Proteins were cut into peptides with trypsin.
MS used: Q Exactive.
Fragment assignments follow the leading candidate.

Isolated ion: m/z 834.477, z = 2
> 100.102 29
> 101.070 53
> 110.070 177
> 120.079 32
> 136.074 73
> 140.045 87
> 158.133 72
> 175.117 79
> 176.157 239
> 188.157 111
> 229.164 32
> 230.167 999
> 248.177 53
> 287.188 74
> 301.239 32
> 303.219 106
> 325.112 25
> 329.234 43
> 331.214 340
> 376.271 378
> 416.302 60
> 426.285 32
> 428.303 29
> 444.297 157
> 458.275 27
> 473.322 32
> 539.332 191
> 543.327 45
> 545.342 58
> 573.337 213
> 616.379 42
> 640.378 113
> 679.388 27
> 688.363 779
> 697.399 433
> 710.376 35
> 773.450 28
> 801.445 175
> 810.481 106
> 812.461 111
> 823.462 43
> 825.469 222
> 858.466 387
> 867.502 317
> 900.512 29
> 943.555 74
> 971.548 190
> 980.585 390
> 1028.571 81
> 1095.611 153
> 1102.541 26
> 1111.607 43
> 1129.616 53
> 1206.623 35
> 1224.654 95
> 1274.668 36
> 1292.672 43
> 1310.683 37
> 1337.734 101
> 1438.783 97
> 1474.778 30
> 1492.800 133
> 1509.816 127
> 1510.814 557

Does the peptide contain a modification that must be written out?
Yes, namely a TMT 6/10/11-plex tag on the N-terminus and a TMT 6/10/11-plex tag on K11.

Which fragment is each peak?
376.27 y1 +K[+229.1629] | 539.33 y2 +Y | 640.38 y3 +T | 697.40 y4 +G | 810.48 y5 +I | 867.50 y6 +G | 980.59 y7 +L | 1095.61 y8 +D | 1224.65 y9 +E | 1337.73 y10 +L | 331.21 b1 +[+229.1629]-T | 444.30 b2 +L | 573.34 b3 +E | 688.36 b4 +D | 801.45 b5 +L | 858.47 b6 +G | 971.55 b7 +I | 1028.57 b8 +G | 1129.62 b9 +T | 1292.67 b10 +Y | 679.39 y4-H2O | 426.29 b2-H2O | 1111.61 b9-H2O | 1274.67 b10-H2O | 303.22 a1 | 416.30 a2 | 545.34 a3 | 773.45 a5 | 943.56 a7 | 825.47 parent-H2O++ | 136.07 imm Y | 230.17 intact tag

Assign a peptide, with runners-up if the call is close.
#1 [+229.1629]-TLEDLGIGTYK[+229.1629] (prob. 99%)

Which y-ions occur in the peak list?
y1, y2, y3, y4, y5, y6, y7, y8, y9 and y10.

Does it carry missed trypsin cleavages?
Missed sites: 0.

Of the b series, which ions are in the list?
b1, b2, b3, b4, b5, b6, b7, b8, b9 and b10.

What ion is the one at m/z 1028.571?
m/z 1028.571 is due to b8, that is, the first 8 residues (TLEDLGIG), charge 1+.